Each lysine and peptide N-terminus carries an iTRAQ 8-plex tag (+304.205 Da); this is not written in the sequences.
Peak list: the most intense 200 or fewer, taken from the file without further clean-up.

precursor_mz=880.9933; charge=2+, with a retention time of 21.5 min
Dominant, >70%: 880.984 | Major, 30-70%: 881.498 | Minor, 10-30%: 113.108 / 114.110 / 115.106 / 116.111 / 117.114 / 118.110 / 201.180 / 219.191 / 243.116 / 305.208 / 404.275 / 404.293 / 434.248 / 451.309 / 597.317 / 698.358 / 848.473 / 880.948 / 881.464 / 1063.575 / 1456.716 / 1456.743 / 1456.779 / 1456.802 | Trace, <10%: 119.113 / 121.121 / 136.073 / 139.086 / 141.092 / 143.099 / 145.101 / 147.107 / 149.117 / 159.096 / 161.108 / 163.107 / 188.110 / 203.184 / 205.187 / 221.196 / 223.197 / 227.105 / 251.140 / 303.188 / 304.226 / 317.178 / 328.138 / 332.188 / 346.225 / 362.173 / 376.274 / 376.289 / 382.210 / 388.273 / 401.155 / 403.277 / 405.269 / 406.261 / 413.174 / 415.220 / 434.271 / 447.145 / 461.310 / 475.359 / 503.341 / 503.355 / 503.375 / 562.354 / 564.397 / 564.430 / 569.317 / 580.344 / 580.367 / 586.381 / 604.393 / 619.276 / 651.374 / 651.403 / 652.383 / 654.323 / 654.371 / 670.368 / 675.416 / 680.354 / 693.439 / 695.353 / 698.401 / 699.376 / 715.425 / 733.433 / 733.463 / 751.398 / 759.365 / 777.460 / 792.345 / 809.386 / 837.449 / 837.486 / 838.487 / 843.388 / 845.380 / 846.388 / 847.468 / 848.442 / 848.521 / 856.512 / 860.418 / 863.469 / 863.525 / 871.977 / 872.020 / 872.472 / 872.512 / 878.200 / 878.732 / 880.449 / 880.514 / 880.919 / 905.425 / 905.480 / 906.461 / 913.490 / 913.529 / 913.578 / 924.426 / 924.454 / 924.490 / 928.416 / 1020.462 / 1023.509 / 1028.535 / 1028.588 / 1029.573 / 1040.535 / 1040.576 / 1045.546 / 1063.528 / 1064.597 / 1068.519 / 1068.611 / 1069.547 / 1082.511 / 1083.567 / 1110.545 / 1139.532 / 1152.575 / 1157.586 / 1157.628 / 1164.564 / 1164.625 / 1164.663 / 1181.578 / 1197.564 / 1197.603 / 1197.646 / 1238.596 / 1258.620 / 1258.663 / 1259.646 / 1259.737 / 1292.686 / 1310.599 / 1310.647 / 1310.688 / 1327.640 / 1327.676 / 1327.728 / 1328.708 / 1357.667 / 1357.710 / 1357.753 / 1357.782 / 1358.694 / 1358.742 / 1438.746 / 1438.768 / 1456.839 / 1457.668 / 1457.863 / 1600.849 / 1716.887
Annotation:
mz,ion
451.309,y1+
564.397,y2+
693.439,y3+
856.512,y4+
913.529,y5+
1028.535,y6+
1157.586,y7+
1258.663,y8+
1357.710,y9+
404.275,b1+
503.355,b2+
604.393,b3+
733.433,b4+
848.473,b5+
905.480,b6+
1197.603,b8+
1310.688,b9+
586.381,b3-H2O+
715.425,b4-H2O+
1292.686,b9-H2O+
376.289,a1+
475.359,a2+
871.977,precursor-H2O++
136.073,immonium Y
113.108,reporter ion
114.110,reporter ion
115.106,reporter ion
116.111,reporter ion
117.114,reporter ion
118.110,reporter ion
119.113,reporter ion
121.121,reporter ion
872.472,precursor-H2O++ 13C
Proposed sequence: VVTEDGYELK (99%)
Elemental formula: C65[13C]14H129N17[15N]2O25
Mass error: -5.5 ppm
Cleavages seen: 9 of 9
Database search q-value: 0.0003
Protein match: Vitamin B12-dependent ribonucleotide reductase (TEU_03710, A0A097QSP7)
Measured neutral mass: 1759.972 Da
Order taken from the database: none

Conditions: Origin (species): Thermococcus eurythermalis. Quantitative proteomics of the hyperthermophilic, piezophilic archaeon Thermococcus eurythermalis A501 under extreme stresses, here high hydrostatic pressure. Cells grown at 40 MPa (at 85°C and 95°C) were compared with the optimal condition (85°C, pH 7, 2.3% NaCl, 10 MPa), using quadruplicate cultures and 8-plex iTRAQ labelling. Conditions of this sample: strain: A501; material: cells; medium: Thermococcales rich medium; genome: CP008887-CP008888. Protease: trypsin. Measurements were performed with TripleTOF 5600 as the instrument.